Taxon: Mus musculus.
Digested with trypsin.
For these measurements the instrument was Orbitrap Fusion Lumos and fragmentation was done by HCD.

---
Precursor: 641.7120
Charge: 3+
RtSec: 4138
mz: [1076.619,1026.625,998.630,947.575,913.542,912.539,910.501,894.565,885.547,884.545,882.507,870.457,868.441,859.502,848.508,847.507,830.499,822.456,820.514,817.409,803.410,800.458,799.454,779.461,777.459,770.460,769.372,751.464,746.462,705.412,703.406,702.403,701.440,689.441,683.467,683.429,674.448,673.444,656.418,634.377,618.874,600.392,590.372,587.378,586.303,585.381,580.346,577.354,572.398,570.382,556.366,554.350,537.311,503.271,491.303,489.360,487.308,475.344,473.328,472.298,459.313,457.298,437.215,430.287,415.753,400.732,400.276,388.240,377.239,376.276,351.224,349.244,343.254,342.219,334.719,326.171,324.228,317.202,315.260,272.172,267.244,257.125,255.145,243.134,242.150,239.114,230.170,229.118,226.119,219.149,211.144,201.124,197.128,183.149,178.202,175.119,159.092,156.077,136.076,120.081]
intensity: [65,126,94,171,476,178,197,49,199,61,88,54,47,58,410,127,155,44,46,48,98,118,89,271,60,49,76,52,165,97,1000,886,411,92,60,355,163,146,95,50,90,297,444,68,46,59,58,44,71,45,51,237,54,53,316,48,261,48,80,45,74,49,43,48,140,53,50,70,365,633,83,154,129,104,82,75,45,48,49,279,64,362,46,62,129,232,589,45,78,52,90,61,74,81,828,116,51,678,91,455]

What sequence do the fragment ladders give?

In neutral form, the 3+ precursor at m/z 641.7120 has a mass of 1922.114 Da.

y ladder, read from the C-terminal end, beginning with water plus a proton (19.018):
y1 376.276: +357.258 = K(+229.16)
y2 491.303: +115.027 = D
y3 590.372: +99.069 = V
y4 689.441: +99.069 = V
y5 746.462: +57.021 = G
y6 847.507: +101.045 = T
End of the y ladder to MH+: 1075.61 = an open gap

In the b series, reading runs from the N-terminus and begins at a proton (1.007):
b1 317.202: +316.195 = S with the terminal +229.16
b2 388.240: +71.038 = A
b3 487.308: +99.068 = V
b4 600.392: +113.084 = L/I
b5 701.440: +101.048 = T
b6 848.508: +147.068 = F
b7 947.575: +99.067 = V
b8 1076.619: +129.044 = E

Peptide matched to the spectrum: (tmt)-SAVITFVETGVVDK(tmt), computed mass 1922.113 Da. The masses do not tell L from I, so that choice is not read from the ladders.

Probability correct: 99%
Ion assignments: 120.08: immonium F; 230.17: tag ion; 317.20: b1; 376.28: y1; 388.24: b2; 459.31: a3; 487.31: b3; 491.30: y2; 572.40: a4; 590.37: y3; 600.39: b4; 673.44: a5; 683.43: b5-H2O; 689.44: y4; 701.44: b5; 746.46: y5; 820.51: a6; 830.50: b6-H2O; 847.51: y6; 848.51: b6; 947.58: b7; 1076.62: b8